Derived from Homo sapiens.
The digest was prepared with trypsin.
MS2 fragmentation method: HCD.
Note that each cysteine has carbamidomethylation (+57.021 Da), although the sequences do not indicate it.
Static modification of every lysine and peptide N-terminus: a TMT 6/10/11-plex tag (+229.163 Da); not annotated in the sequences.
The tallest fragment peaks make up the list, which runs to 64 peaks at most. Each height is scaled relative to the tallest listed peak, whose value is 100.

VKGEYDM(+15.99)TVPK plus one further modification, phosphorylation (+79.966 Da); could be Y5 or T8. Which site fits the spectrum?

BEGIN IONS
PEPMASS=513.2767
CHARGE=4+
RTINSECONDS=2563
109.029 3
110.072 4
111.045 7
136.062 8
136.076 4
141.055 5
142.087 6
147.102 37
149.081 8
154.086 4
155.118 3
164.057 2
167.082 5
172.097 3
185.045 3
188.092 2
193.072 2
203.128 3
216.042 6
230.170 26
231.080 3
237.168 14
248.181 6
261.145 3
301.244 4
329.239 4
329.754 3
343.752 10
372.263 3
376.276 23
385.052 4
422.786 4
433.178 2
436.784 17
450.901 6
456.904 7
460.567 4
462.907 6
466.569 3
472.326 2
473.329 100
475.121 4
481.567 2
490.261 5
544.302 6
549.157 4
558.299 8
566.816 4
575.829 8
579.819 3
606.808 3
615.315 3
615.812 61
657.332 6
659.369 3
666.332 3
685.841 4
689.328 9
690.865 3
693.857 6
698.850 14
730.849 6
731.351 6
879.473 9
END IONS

A modification at Y5 accounts for b5++ at 558.299, b6++ at 615.812 and b7++ at 689.328, whereas one at T8 does not. Y5 is the site: VKGEY(+79.97)DM(+15.99)TVPK.

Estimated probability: 0.90
Marked peaks:
136.076 → immonium Y
216.042 → immonium Y(ph)
230.170 → tag ion
237.168 → y2++
301.244 → a1
329.239 → b1
343.752 → b2++
372.263 → b3++
376.276 → y1
436.784 → b4++
473.329 → y2
558.299 → b5++
606.808 → b6-H2O++
615.812 → b6++
689.328 → b7++
730.849 → b8-H2O++
731.351 → b8-H2O++ iso1